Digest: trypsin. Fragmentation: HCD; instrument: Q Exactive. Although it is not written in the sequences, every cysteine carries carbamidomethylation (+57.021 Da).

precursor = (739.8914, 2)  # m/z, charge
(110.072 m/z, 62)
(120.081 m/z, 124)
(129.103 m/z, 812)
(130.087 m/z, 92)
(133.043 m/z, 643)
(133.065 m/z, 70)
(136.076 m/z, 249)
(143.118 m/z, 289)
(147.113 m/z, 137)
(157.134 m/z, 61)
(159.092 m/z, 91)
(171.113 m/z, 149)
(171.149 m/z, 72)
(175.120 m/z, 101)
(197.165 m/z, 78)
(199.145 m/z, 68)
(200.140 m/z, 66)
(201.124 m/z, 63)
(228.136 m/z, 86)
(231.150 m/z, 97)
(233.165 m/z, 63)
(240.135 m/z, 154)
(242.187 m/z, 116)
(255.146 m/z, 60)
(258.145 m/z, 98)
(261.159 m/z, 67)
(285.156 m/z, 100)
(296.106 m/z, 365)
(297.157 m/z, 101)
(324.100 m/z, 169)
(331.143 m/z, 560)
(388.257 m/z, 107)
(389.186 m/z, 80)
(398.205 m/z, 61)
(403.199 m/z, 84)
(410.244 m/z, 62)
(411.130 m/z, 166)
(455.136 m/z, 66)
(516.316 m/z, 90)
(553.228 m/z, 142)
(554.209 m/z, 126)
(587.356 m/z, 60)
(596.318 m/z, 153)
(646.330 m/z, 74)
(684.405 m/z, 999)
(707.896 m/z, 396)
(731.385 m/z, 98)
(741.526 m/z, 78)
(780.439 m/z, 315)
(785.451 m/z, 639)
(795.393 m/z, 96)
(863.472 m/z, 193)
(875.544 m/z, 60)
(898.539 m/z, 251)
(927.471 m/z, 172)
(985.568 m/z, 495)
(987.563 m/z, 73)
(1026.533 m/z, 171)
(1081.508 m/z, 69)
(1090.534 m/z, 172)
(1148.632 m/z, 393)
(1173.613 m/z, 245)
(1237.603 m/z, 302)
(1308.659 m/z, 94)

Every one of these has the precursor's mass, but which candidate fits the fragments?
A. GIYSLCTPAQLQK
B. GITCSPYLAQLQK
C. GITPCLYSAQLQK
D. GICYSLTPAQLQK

The answer is GICYSLTPAQLQK, option D. For the b and y ions, the match counts are 8 for A, 6 for B, 6 for C and 12 for D.

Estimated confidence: secure, 99%
Assignments: 129.103 -> y1-H2O; 130.087 -> y1-NH3; 133.043 -> C(cam) immonium; 136.076 -> Y immonium; 143.118 -> a2; 147.113 -> y1; 171.113 -> b2; 201.124 -> int. SL; 258.145 -> y2-NH3; 296.106 -> int. CY-CO; 297.157 -> int. PAQ; 324.100 -> int. CY; 331.143 -> b3; 388.257 -> y3; 398.205 -> int. TPAQ; 410.244 -> int. PAQL; 516.316 -> y4; 587.356 -> y5; 684.405 -> y6; 785.451 -> y7; 898.539 -> y8; 985.568 -> y9; 1148.632 -> y10; 1308.659 -> y11